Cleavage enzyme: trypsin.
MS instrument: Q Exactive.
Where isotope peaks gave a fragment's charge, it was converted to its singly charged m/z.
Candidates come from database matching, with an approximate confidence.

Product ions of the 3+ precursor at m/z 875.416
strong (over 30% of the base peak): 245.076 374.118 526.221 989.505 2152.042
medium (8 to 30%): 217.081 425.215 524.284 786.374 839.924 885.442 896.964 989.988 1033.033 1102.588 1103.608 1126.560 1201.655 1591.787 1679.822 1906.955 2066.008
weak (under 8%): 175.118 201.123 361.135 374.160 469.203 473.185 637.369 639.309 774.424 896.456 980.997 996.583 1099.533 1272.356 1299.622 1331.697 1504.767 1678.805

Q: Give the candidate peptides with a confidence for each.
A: DEEVSSADISSSSEVISQHLVSYR, 99%

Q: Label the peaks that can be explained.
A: 175.118 = y1; 425.215 = y3; 524.284 = y4; 637.369 = y5; 774.424 = y6; 989.505 = y8; 1102.588 = y9; 1201.655 = y10; 1504.767 = y13; 1591.787 = y14; 839.924 = y15++; 896.456 = y16++; 1906.955 = y17; 1033.033 = y19++; 2152.042 = y20; 245.076 = b2; 374.118 = b3; 473.185 = b4; 885.442 = y7-NH3; 980.997 = y18-NH3++; 217.081 = a2; 201.123 = internal-IS; 361.135 = internal-SSAD

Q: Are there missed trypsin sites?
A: None were missed.